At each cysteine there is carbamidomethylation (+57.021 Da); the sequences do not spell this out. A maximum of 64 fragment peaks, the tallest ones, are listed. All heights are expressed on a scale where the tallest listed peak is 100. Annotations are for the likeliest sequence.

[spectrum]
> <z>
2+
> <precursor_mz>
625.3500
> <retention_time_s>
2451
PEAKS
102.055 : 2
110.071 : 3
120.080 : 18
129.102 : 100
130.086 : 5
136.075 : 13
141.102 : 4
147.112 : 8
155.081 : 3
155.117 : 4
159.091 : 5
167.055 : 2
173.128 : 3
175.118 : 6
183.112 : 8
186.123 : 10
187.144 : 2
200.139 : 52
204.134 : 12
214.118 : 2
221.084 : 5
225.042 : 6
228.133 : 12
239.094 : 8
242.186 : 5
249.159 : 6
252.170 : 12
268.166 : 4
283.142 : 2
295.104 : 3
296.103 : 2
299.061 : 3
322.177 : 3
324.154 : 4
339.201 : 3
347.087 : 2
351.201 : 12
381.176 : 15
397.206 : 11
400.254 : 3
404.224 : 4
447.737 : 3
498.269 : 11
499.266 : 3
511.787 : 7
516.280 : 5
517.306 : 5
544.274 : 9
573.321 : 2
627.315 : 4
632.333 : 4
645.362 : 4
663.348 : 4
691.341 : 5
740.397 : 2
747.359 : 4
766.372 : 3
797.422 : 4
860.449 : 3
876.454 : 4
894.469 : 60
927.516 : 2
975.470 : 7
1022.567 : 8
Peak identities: [(147.11, "y(1) +K"), (204.13, "y(2) +G"), (351.20, "y(3) +F"), (498.27, "y(4) +F"), (627.32, "y(5) +E"), (740.40, "y(6) +L"), (797.42, "y(7) +G"), (894.47, "y(8) +P"), (447.74, "y(8)²⁺"), (1022.57, "y(9) +K"), (511.79, "y(9)²⁺"), (228.13, "b(2) +NL"), (129.10, "y(1)-H2O"), (130.09, "y(1)-NH3"), (186.12, "y(2)-H2O"), (876.45, "y(8)-H2O"), (339.20, "b(3)-NH3"), (200.14, "a(2)"), (155.08, "internal PG"), (242.19, "internal LK"), (268.17, "internal PGL"), (397.21, "internal PGLE"), (544.27, "internal PGLEF"), (691.34, "internal PGLEFF"), (102.06, "imm(E)"), (120.08, "imm(F)")]
Peptide call: NLKPGLEFFGK - 0.99
Monoisotopic mass: 1248.6867 Da | Precursor mass error: -1.0 ppm | Explained intensity: 68% | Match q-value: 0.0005 | Precursor neutral mass: 1248.685 Da | Stretches of unproven order: N1-L2

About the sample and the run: Protein cleavage by trypsin. Source instrument: Q Exactive HF-X.